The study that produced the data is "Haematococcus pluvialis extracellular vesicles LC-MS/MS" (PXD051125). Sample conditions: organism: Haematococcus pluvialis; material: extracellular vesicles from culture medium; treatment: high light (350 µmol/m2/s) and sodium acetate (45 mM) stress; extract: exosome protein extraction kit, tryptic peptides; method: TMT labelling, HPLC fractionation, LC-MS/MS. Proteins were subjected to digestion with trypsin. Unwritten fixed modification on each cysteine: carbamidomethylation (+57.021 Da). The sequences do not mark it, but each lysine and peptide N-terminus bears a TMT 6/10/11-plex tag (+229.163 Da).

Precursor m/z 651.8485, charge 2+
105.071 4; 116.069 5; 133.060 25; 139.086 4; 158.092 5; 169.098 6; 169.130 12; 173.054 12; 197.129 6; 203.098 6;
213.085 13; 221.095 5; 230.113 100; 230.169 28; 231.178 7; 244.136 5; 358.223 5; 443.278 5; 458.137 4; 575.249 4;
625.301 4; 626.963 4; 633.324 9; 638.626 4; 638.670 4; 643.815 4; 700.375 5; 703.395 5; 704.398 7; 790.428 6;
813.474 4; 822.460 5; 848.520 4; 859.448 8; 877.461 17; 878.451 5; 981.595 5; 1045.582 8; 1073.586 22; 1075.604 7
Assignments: {"y2+": 230.11, "whole tag": 230.17, "y1+": 133.06, "b8+": 1073.59, "b6+": 877.46, "y2-NH3+": 213.09, "a8+": 1045.58, "b6-H2O+": 859.45, "internal PV": 197.13, "b5+": 790.43, "b4+": 703.40, "b2+": 443.28}
Hits:
#1 VNM(+15.99)LSSPVPN: 0.99
Modifications: oxidation on M3 | Molecular formula: C53[13C]4H96N13[15N]O18S | Mass error: -2.1 ppm | Observed mass: 1301.682 Da | Stretches of unproven order: V1-N2, M3-L4, P7-V8